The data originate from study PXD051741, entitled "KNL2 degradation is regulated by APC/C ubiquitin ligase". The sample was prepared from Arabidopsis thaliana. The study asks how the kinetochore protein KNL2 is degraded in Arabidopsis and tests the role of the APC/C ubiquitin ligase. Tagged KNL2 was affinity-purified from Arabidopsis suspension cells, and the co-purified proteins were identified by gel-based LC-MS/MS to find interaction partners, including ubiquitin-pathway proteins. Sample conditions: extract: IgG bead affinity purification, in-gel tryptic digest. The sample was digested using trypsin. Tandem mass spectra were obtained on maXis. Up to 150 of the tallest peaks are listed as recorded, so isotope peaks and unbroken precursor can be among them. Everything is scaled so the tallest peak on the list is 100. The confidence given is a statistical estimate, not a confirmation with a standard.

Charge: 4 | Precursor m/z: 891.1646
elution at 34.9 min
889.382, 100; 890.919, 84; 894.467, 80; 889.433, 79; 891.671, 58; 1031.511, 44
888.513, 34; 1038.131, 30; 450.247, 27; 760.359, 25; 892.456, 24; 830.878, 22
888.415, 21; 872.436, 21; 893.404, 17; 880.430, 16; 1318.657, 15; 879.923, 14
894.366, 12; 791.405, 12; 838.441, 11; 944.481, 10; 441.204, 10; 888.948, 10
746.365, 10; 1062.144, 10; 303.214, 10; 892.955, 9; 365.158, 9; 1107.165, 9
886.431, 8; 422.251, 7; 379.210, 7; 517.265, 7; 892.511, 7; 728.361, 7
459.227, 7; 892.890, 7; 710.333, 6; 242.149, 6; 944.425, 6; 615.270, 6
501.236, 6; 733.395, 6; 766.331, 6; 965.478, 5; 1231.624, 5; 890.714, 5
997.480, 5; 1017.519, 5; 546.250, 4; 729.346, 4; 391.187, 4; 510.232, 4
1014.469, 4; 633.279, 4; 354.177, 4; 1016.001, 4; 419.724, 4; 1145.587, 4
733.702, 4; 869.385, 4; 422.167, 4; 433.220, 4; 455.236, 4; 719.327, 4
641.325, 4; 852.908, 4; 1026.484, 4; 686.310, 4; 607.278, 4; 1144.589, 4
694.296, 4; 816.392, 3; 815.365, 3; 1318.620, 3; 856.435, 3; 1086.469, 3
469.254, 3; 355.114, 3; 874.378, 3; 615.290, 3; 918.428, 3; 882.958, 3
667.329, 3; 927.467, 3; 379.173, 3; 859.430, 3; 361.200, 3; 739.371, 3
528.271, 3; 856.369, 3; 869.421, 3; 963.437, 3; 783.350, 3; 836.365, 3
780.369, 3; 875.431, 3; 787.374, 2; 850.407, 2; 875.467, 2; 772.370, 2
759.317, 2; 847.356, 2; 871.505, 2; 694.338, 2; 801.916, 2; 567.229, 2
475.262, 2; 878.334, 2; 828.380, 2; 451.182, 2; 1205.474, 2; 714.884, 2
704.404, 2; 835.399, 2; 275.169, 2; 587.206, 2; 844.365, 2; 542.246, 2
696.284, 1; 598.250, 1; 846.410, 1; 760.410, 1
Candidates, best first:
  LQHAPSVPFQERPPDTETPEVDEDQEDGDKR [0.90]
PTMs: none | Monoisotopic mass: 3560.6292 Da | Intensity explained: 13% | Cleavages seen: 10 of 30 | Order taken from the database: L1-Q2, P5-V7, P8-R12, P13-E17, P19-Q25, E26-D27, G28-D29, K30-R31
Peak labels: 1038.131 (y27 3+); 450.247 (b4); 830.878 (y29 4+); 303.214 (y2); 422.251 (a4); 379.210 (b3); 242.149 (b2); 944.425 (y8-H2O); 733.395 (b7); 766.331 (y13 2+); 965.478 (b17 2+); 1016.001 (b18 2+); 433.220 (b4-NH3); 719.327 (y6); 1086.469 (y19 2+); 361.200 (b3-H2O); 475.262 (y4)